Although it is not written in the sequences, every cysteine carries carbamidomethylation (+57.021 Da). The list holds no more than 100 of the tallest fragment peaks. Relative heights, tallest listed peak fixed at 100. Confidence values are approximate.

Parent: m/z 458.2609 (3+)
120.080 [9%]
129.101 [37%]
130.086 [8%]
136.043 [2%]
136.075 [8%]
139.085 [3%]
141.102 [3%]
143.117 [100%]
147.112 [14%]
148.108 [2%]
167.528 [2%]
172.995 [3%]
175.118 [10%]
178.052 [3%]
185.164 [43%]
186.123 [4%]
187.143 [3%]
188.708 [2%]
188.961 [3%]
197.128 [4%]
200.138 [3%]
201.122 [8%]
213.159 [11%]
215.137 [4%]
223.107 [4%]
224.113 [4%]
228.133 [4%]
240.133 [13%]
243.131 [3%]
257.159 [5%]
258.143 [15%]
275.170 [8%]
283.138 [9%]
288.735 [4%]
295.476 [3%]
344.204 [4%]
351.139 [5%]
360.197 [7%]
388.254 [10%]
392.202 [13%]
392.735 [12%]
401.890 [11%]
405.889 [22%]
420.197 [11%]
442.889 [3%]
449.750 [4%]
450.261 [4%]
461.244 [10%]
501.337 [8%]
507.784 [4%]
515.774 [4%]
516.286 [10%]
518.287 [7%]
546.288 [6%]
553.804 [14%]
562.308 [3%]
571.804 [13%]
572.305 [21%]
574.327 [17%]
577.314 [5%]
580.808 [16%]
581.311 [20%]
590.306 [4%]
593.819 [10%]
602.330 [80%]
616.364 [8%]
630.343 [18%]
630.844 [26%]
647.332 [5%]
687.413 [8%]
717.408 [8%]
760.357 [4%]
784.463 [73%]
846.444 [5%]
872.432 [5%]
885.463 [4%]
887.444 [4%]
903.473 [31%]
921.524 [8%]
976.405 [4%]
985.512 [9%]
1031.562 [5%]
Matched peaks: 185.164 a(2) | 129.101 y(1)-H2O | 903.473 y(8) | 630.844 y(11)²⁺ iso1 | 581.311 y(10)²⁺ iso1 | 630.343 y(11)²⁺ | 580.808 y(10)²⁺ | 258.143 y(2)-NH3 | 147.112 y(1) | 571.804 y(10)-H2O²⁺ | 213.159 b(2) | 516.286 y(9)²⁺ | 388.254 y(3) | 985.512 b(9) | 275.170 y(2) | 501.337 y(4) | 130.086 y(1)-NH3 | 717.408 y(6) | 616.364 y(5) | 872.432 b(8) | 1031.562 y(9) | 257.159 y(2)-H2O | 846.444 y(7) | 885.463 y(8)-H2O
Peptide call: LVEKGETDLIQK [99%]
Molecular formula: C60H105N15O21
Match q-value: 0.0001
From protein: Leucine-rich PPR motif-containing protein, mitochondrial (LRPPRC, P42704)
Organism: Homo sapiens

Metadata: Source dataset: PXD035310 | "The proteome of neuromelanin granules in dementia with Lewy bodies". Species: Homo sapiens. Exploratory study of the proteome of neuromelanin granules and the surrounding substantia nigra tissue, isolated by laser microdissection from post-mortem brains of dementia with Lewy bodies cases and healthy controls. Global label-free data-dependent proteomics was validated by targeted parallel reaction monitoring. Enzyme used for proteolysis: trypsin. Mass spectrometer: Orbitrap Fusion Lumos. Fragmentation method: HCD.